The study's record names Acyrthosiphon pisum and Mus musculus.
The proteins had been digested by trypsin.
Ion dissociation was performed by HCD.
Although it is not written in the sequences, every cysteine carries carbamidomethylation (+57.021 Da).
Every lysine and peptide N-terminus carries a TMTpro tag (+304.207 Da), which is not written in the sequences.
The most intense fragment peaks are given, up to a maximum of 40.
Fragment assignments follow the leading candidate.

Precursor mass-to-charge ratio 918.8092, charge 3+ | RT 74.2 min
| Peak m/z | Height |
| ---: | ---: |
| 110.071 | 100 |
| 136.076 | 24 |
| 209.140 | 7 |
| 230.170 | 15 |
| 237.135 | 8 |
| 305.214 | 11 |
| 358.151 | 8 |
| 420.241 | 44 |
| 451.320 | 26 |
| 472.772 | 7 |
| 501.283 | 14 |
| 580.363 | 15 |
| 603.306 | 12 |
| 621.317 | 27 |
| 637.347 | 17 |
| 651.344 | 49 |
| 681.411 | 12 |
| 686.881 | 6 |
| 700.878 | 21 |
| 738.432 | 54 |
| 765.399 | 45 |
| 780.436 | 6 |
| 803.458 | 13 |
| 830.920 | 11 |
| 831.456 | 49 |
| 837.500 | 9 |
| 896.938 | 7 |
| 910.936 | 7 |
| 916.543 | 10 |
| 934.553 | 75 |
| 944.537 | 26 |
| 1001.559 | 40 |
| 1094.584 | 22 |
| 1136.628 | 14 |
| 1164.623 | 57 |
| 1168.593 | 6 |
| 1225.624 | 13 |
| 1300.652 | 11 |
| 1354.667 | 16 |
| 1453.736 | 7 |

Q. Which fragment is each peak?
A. 110.071 = imm(H); 934.553 = y6; 1164.623 = b9; 738.432 = y4; 651.344 = b10 2+; 831.456 = b6; 765.399 = b12 2+; 420.241 = b1; 1001.559 = b8; 621.317 = b4; 451.320 = y1; 944.537 = b7; 136.076 = imm(Y); 1094.584 = y7; 700.878 = b11 2+; 1354.667 = y9; 580.363 = y2; 1136.628 = a9; 803.458 = a6; 1225.624 = y8; 681.411 = y3; 603.306 = b4-H2O; 830.920 = b13 2+; 305.214 = intact tag; 916.543 = y6-H2O; 837.500 = y5; 237.135 = HV internal; 358.151 = GYH internal; 910.936 = b14 2+; 1453.736 = y10; 896.938 = y13-H2O 2+; 209.140 = HV-CO internal

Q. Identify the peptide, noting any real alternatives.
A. N[Deamidated]GGSPIIGYHVEMCPVGTEK (99%)

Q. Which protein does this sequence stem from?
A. Titin (Ttn, A2ASS6, Mus musculus), residues 16100 to 16119.

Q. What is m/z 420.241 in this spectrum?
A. m/z: 420.241 | Ion: b1 | Description: the first residue (N), charge 1+

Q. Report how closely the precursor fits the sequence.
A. With a calculated m/z of 918.8077, the error comes to +1.6 ppm.